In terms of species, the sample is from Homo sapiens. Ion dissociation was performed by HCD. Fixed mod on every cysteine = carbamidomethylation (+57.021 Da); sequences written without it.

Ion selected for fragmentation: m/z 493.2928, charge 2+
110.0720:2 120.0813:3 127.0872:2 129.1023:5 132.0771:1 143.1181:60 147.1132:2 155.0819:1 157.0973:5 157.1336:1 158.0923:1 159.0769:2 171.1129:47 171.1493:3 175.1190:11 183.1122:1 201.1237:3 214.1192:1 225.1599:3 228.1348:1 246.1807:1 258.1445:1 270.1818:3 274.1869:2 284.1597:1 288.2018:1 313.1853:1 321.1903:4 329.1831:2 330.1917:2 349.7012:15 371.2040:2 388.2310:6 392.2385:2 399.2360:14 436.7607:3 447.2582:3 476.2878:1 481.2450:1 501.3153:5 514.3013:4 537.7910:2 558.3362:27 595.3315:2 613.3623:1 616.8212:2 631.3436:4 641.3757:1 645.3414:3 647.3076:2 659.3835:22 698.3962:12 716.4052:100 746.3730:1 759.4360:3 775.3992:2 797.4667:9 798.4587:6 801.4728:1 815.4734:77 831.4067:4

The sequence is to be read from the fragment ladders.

Given a precursor m/z of 493.2928 and a charge of 2+, the neutral mass equals 984.571 Da.

With water plus a proton (19.018) as the starting point, the y ladder from the C-terminus reads:
y1 175.1190: +156.1012 = R
y2 274.1869: +99.0679 = V
y3 388.2310: +114.0441 = N
y4 501.3153: +113.0843 = L/I
y5 558.3362: +57.0209 = G
y6 659.3835: +101.0473 = T
y7 716.4052: +57.0217 = G
y8 815.4734: +99.0682 = V
Gap between the last y ion and the whole peptide (MH+): 170.10 = tentatively A + V, or G + L/I, order unknown

In the b series, reading runs from the N-terminus and begins at a proton (1.007):
b2 171.1129: +170.1056 = tentatively A + V, or G + L/I, order unknown
b3 270.1818: +99.0689 = V

Reading, N- to C-terminus: {170.1056}VGTGLNVR (unresolved stretches are given as masses). Mass does not tell L from I, so L stands for either.

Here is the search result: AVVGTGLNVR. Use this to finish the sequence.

- AV: calculated 170.106, observed 170.1056
Its calculated mass is 984.572 Da, and the precursor gives 984.571.

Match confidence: secure, 99%
What each peak is:
- 175.1190: y1
- 274.1869: y2
- 388.2310: y3
- 501.3153: y4
- 558.3362: y5
- 659.3835: y6
- 330.1917: y6²⁺
- 716.4052: y7
- 815.4734: y8
- 171.1129: b2
- 270.1818: b3
- 158.0923: y1-NH3
- 371.2040: y3-NH3
- 641.3757: y6-H2O
- 321.1903: y6-H2O²⁺
- 698.3962: y7-H2O
- 349.7012: y7-H2O²⁺
- 797.4667: y8-H2O
- 399.2360: y8-H2O²⁺
- 143.1181: a2
- 129.1023: int VG-CO
- 157.0973: int VG
- 159.0769: int GT
- 214.1192: int NV
- 228.1348: int LN
- 258.1445: int VGT
- 329.1831: int GTGL